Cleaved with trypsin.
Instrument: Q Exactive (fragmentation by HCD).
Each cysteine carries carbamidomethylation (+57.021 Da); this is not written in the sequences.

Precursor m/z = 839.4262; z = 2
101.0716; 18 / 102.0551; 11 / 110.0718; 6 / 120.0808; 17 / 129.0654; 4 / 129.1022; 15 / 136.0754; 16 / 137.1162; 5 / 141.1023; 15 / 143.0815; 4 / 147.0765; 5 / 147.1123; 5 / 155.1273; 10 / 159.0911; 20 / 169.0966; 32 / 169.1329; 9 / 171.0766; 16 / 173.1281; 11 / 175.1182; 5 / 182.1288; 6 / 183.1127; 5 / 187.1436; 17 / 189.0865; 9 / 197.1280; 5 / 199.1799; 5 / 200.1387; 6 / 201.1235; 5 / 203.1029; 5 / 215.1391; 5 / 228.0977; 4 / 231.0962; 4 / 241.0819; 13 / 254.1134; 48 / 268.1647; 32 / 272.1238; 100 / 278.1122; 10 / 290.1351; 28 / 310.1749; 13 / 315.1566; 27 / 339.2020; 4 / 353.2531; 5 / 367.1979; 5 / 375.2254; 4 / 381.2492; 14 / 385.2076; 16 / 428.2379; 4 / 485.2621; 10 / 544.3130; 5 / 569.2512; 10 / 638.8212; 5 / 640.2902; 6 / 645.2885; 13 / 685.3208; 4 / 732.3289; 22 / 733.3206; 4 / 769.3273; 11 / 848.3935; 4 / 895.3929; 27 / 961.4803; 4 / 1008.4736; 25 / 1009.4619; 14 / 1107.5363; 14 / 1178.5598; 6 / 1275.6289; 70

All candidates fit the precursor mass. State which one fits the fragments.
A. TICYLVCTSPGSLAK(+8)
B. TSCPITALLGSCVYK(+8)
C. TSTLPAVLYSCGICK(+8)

Option C: TSTLPAVLYSCGICK(+8). Matching b and y ions: 2 for A, 2 for B and 13 for C.

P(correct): 0.99
Matched peaks:
b(3)-H2O	272.1238
y(11)	1275.6289
int. PAV	268.1647
int. PA	169.0966
b(3)	290.1351
y(2)	315.1566
y(7)	895.3929
y(8)	1008.4736
y(6)	732.3289
int. TL-CO	187.1436
Imm-Y	136.0754
b(4)-H2O	385.2076
b(2)-H2O	171.0766
int. PA-CO	141.1023
int. LPAV	381.2492
y(9)	1107.5363
y(5)	645.2885
y(4)	485.2621
y(1)	155.1273
b(2)	189.0865
y(10)	1178.5598
int. TL-H2O	197.1280
int. PAVLY	544.3130
int. TL	215.1391
y(1)-H2O	137.1162
y(3)	428.2379